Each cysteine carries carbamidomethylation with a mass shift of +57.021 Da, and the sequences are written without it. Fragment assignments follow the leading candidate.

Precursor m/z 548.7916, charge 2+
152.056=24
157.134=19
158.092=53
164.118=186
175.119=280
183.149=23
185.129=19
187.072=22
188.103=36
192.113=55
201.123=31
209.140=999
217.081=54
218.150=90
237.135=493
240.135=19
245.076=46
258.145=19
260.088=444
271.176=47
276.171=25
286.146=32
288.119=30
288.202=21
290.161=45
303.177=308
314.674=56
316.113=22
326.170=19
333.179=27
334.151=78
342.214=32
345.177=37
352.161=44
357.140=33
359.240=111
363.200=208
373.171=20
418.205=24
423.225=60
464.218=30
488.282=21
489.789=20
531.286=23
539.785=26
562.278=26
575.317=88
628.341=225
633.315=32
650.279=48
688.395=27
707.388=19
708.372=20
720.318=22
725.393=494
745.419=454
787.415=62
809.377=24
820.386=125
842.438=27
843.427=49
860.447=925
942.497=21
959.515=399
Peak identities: 175.12 y1 +R; 288.20 y2 +L; 359.24 y3 +A; 488.28 y4 +E; 575.32 y5 +S; 688.40 y6 +L; 745.42 y7 +G; 860.45 y8 +D; 959.52 y9 +V; 237.14 b2 +HV; 352.16 b3 +D; 809.38 b8; 158.09 y1-NH3; 271.18 y2-NH3; 342.21 y3-NH3; 842.44 y8-H2O; 843.43 y8-NH3; 334.15 b3-H2O; 209.14 a2; 539.79 parent-H2O^2; 157.13 internal-AL-CO; 185.13 internal-AL; 201.12 internal-LS; 217.08 internal-SE; 240.14 internal-GLS-H2O; 258.15 internal-GLS; 288.12 internal-SEA
Best candidate: HVDGLSEALR, 99%
Precursor error: +1.3 ppm | Backbone bonds with an ion: 9 of 9 | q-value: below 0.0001 | Protein match: Pseudouridine synthase (rluC, Q5LW27) | Location: 120-129 | Taxon: Ruegeria pomeroyi | Neutral mass: 1095.569 Da
Probably co-isolated: SGDLPPIDQR/2 at m/z 549.28, with 260.09 b3; 303.18 y2; 373.17 b4; 418.21 y3; 531.29 y4; 628.34 y5; 725.39 y6

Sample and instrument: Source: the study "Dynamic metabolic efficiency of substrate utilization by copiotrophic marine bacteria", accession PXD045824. The study's record names Alteromonas macleodii and Ruegeria pomeroyi DSS-3. Enzyme used for proteolysis: trypsin. What were the spectra measured on? Orbitrap Fusion.